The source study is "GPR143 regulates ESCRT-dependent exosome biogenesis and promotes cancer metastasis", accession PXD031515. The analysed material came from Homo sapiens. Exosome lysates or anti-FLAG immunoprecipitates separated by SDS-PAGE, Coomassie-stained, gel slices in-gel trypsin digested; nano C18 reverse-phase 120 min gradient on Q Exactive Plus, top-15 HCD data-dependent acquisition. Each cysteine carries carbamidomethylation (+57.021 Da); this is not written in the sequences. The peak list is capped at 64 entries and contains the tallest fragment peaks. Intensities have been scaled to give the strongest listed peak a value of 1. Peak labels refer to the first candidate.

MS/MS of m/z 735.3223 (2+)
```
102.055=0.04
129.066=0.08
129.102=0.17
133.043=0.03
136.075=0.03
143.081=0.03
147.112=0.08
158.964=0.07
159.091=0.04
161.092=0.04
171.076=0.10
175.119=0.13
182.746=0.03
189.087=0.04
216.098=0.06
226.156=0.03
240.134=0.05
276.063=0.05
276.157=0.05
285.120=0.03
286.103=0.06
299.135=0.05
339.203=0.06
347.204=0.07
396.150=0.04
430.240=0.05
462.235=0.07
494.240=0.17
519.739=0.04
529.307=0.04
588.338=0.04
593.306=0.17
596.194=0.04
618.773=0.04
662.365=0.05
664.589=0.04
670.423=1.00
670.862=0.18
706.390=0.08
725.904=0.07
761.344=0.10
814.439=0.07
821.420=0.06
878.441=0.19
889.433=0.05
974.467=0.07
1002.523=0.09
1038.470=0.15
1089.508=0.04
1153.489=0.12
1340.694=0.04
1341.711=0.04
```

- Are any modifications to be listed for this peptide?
  Yes, modified as follows: oxidation on M11.

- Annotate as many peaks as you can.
  175.119 is y1 | 347.204 is y3 | 494.240 is y4 | 593.306 is y5 | 706.390 is y6 | 821.420 is y7 | 878.441 is y8 | 1038.470 is y9 | 519.739 is y9^2 | 1153.489 is y10 | 129.066 is b2 | 216.098 is b3 | 430.240 is y4-CH4SO | 529.307 is y5-CH4SO | 814.439 is y8-CH4SO | 974.467 is y9-CH4SO | 1089.508 is y10-CH4SO | 618.773 is y11-H2O^2 | 299.135 is b4-H2O | 133.043 is imm(C(cam))

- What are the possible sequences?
  GASTDCGDLVM[+15.9949]TAR 99%

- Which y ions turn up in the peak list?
  y1, y3, y4, y5, y6, y7, y8, y9 and y10.

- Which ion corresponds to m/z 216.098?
  The signal at m/z 216.098 is annotated b3: the first 3 residues (GAS), charge 1+.

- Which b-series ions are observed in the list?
  b2 and b3.